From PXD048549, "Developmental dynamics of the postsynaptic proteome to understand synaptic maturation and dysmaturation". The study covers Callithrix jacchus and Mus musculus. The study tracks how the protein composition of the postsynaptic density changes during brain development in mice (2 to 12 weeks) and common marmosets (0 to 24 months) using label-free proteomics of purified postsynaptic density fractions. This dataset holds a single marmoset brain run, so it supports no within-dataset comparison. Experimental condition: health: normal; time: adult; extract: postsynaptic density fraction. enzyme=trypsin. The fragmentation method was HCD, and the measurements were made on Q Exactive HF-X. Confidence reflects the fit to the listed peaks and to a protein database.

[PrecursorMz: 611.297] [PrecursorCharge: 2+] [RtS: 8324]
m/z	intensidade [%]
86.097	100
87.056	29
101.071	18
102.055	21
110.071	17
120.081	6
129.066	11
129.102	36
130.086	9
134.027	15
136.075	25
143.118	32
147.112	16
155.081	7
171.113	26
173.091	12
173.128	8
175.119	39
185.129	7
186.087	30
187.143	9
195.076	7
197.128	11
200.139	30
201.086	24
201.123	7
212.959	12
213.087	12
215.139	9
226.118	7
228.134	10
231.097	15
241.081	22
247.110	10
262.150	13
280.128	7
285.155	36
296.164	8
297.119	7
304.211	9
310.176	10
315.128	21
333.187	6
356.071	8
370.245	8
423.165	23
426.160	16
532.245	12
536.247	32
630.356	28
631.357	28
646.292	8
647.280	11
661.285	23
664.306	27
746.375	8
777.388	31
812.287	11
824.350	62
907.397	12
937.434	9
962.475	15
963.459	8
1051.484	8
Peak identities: 175.119 (y1) | 532.245 (y4) | 661.285 (y5) | 824.350 (y6) | 937.434 (y7) | 1051.484 (y8) | 171.113 (b2) | 285.155 (b3) | 143.118 (a2) | 86.097 (imm. L/I) | 87.056 (imm. N) | 101.071 (imm. Q) | 102.055 (imm. E) | 136.075 (imm. Y)
Best match: GLNIYEQNDR
Est. probability: 0.99
Molecular formula: C51H80N16O19
Bond coverage: 6 of 9
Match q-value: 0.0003
Neutral mass: 1220.579 Da
Cleavage: one end was not made by the enzyme
Order taken from the database: G1-L2, Q7-D9